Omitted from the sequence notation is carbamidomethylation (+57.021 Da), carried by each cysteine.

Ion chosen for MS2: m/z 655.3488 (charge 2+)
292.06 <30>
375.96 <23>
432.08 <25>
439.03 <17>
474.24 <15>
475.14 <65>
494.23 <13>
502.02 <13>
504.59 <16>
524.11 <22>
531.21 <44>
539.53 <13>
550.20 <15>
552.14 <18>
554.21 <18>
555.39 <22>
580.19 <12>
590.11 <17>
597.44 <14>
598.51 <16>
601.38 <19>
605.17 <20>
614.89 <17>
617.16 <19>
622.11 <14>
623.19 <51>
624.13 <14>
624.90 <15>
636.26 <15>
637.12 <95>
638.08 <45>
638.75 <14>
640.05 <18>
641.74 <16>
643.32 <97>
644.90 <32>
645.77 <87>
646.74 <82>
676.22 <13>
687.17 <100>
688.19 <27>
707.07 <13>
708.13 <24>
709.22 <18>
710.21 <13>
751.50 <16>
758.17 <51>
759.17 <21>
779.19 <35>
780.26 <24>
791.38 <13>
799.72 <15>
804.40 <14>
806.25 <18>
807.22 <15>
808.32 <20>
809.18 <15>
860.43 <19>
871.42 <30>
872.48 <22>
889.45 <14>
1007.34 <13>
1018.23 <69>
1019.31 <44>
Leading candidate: YQFLAGVVEQR - 0.99
Modified residues: none | Calculated monoisotopic mass: 1308.6826 Da | Cleavages seen: 7 of 10 | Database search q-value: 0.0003 | Protein match: Protein RETICULATA-RELATED 4, chloroplastic-like (KP509_13G039500, A0A8T2TF43) | Position in protein: 344-354 | Taxon: Ceratopteris richardii | Stretches of unproven order: Y1-Q2, G6-V7, Q10-R11
Explained peaks: 292.06 (b2), 432.08 (y3), 439.03 (b3), 524.11 (a4), 531.21 (y4), 552.14 (b4), 605.17 (b5-H2O), 623.19 (b5), 624.13 (b5+i), 687.17 (y6), 688.19 (y6+i), 758.17 (y7), 759.17 (y7+i), 779.19 (b7), 860.43 (b8-H2O), 871.42 (y8), 1007.34 (b9), 1018.23 (y9), 1019.31 (y9+i)

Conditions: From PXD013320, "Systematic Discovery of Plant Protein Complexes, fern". The sample originates from Ceratopteris richardii. Conditions of this sample: run type: fraction series; material: frond extract; extract: native extract, size exclusion chromatography. The proteins were cleaved with trypsin. Acquisition instrument: Orbitrap Fusion. MS2 resolution: low (0.5 m/z tolerance).